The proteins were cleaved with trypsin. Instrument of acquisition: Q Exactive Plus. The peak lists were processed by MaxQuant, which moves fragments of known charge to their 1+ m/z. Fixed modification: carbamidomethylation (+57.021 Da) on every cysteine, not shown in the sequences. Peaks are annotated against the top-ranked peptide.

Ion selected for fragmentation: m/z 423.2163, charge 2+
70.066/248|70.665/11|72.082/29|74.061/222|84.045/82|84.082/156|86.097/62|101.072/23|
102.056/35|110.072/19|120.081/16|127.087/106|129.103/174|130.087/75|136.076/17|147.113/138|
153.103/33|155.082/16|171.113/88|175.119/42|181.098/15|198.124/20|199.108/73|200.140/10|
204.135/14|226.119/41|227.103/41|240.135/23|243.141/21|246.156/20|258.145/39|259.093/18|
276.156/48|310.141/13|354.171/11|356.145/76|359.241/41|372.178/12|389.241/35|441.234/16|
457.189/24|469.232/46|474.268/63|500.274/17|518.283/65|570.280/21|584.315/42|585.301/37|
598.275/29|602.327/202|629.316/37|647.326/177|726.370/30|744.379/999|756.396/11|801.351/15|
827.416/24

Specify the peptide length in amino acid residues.
7 amino acid residues.

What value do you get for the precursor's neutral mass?
844.418 Da; that is (m/z − 1.00728) times 2.

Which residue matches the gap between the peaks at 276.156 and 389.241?
Gap of 113.085 observed, consistent with residue mass 113.084 for leucine or isoleucine (L/I).

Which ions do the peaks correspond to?
mz,ion
147.113,y1
276.156,y2
389.241,y3
518.283,y4
647.326,y5
744.379,y6
199.108,b2
457.189,b4
570.280,b5
129.103,y1-H2O
130.087,y1-NH3
258.145,y2-H2O
500.274,y4-H2O
629.316,y5-H2O
726.370,y6-H2O
181.098,b2-H2O
310.141,b3-H2O
74.061,a1
171.113,a2
227.103,internal-PE
259.093,internal-EE
356.145,internal-PEE
372.178,internal-EEI
469.232,internal-PEEI
598.275,internal-PEEIE
70.066,imm P
84.045,imm E-H2O
84.082,imm K-NH3
86.097,imm L/I
102.056,imm E

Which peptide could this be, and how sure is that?
1. TPEEIEK, 0.99